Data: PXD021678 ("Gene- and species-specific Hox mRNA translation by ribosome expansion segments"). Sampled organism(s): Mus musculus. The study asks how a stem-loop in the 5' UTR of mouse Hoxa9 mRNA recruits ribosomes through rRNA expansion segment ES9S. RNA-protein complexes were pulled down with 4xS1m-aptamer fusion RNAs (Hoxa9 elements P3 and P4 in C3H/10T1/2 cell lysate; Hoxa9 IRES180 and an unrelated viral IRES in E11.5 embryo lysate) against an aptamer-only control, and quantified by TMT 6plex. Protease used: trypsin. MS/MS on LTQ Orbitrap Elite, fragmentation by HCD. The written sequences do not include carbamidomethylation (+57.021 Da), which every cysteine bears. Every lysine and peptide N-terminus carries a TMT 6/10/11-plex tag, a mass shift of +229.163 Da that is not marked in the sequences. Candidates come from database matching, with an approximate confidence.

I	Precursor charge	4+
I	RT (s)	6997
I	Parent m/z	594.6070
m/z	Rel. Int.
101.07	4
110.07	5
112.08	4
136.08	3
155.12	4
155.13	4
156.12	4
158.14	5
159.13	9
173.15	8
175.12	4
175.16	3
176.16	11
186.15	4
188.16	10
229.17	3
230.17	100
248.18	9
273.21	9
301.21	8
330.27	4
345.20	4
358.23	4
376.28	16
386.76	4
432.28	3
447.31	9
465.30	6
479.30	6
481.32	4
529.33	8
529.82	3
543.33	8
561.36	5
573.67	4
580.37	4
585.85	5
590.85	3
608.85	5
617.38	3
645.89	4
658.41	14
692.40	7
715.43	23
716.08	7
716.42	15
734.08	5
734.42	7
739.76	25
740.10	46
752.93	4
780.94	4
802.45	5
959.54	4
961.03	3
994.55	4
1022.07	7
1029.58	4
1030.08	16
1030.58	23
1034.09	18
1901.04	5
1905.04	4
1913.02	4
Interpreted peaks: 376.28 y1 +K; 447.31 y2 +A; 561.36 y3 +N; 658.41 y4 +P; 715.43 y5 +G; 580.37 y7^2+ +SK; 645.89 y8^2+ +M; 802.45 y11^2+ +GQQ; 692.40 y14^3+ +GGK; 301.21 b1 +A; 358.23 b2 +G; 386.76 b4^2+ +GK; 479.30 b6^2+ +GQ; 543.33 b7^2+ +Q; 608.85 b8^2+ +M; 1029.58 y14-NH3^2+; 273.21 a1; 529.33 int. GGKG; 101.07 immonium Q; 230.17 whole tag
Plausible peptides:
- AGGKGQQMSKGPNAK [99%]
PTMs: only the fixed ones | Calculated monoisotopic mass: 2374.3926 Da | Precursor error: +2.6 ppm | Matched intensity: 43% | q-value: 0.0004 | Protein: Probable rRNA-processing protein EBP2 (Ebna1bp2, Q9D903) | Protein positions: 226-240 | Organism: Mus musculus | Neutral mass: 2374.399 Da | Residues whose order the peaks leave open: G3-K4, G5-Q6, S9-K10